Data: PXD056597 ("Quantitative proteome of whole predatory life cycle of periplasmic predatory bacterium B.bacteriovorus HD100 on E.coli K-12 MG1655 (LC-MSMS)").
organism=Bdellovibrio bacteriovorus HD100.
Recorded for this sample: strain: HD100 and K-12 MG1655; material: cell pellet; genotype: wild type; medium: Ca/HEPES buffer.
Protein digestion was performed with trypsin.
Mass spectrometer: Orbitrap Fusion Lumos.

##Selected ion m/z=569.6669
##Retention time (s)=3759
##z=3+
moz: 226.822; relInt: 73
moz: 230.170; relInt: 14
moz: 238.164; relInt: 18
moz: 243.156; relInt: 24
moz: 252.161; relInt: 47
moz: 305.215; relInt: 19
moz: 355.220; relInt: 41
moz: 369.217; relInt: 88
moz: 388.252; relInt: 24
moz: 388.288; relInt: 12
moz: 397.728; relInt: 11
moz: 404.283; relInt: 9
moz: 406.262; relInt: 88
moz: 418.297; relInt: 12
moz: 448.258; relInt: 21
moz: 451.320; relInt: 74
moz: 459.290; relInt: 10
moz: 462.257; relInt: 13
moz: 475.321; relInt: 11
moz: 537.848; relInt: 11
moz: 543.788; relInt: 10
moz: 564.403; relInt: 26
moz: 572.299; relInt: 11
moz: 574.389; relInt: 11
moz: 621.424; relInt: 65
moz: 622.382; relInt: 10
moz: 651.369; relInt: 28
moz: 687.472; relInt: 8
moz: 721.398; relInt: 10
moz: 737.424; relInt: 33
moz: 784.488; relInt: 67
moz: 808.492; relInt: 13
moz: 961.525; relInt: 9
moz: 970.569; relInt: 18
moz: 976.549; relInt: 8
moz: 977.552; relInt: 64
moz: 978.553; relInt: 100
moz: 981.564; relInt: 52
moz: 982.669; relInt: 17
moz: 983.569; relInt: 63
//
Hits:
* (tmtpro)-TPPHWYGLK(tmtpro) 0.99
Modified residues: a TMTpro tag on the N-terminus and a TMTpro tag on K9
Elemental formula: C70[13C]14H125N15[15N]4O18
Calculated mass: 1705.9801 Da
Precursor mass error: -0.7 ppm
Share of listed intensity explained: 44%
Cleavages seen: 6 of 8
Observed mass: 1705.979 Da
Annotated peaks: 369.217 [b_4^2] | 406.262 [b_1] | 451.320 [y_1] | 784.488 [y_4] | 621.424 [y_3] | 737.424 [b_4] | 651.369 [y_8^2] | 564.403 [y_2] | 305.215 [tag ion] | 970.569 [y_5] | 462.257 [b_5^2] | 572.299 [b_7^2] | 475.321 [a_2] | 543.788 [b_6^2]